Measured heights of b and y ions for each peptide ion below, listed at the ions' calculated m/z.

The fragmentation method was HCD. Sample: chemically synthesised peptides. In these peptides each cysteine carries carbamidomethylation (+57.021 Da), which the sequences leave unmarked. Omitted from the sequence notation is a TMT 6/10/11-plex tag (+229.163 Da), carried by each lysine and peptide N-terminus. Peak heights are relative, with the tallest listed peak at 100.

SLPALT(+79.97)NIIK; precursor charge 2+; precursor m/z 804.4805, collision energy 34
317.202	53	b1
376.276	56	y1
430.286	100	b2
489.360	34	y2
527.339	3	b3
589.841	6	y8^2
598.376	19	b4
602.444	9	y3
646.383	2	y9^2
711.460	14	b5
716.487	28	y4
897.501	1	y5
1119.601	2	b8
1178.675	8	y8
1232.685	1	b9

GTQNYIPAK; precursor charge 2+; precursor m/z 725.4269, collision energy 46
287.192	23	b1
376.276	40	y1
388.239	29	b2
447.313	13	y2
516.298	40	b3
544.366	55	y3
630.341	100	b4
657.450	4	y4
793.404	25	b5
906.488	4	b6

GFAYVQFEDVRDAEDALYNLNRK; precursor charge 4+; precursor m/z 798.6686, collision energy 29
287.192	3	b1
376.276	8	y1
380.256	1	y4^2
434.260	3	b2
505.297	5	b3
518.809	2	y6^2
575.351	1	y7^2
602.994	2	y13^3
610.869	33	y8^2
636.016	100	y14^3
668.361	17	b4
674.359	8	y15^3
732.904	1	y10^2
766.396	2	y17^3
767.429	9	b5
768.423	13	y11^2
771.401	2	b11^2
809.082	2	y18^3
825.936	9	y12^2
828.915	5	b12^2
842.105	2	y19^3
895.488	12	b6
896.459	5	y20^3
920.138	4	y21^3
928.954	4	b14^2
939.466	2	b22^3
953.521	1	y14^2
969.161	1	y22^3
986.468	27	b15^2
1021.987	9	b16^2
1042.556	3	b7
1078.529	8	b17^2
1160.060	2	b18^2
1171.599	3	b8
1217.082	3	b19^2
1286.625	34	b9

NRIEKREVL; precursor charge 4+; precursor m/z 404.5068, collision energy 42
132.102	68	y1
231.170	22	y2
250.661	100	b2^2
307.203	26	b3^2
344.213	97	b1
367.238	55	b5^3
371.724	52	b4^2
419.271	18	b6^3
437.290	35	y5^2
462.286	14	b7^3
500.314	9	b2
501.811	94	y6^2
516.314	12	y4
550.353	18	b5^2
558.353	35	y7^2
742.441	11	b4

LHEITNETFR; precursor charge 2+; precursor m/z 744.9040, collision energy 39
175.119	73	y1
322.187	19	y2
343.254	100	b1
412.247	8	b5^2
423.235	43	y3
469.269	15	b6^2
480.313	47	b2
533.790	14	b7^2
552.278	6	y4
573.781	15	y9^2
584.314	6	b8^2
609.356	78	b3
666.321	9	y5
722.440	34	b4
767.368	27	y6
823.488	10	b5
880.452	54	y7
937.530	12	b6
1009.495	49	y8
1066.573	16	b7
1146.554	66	y9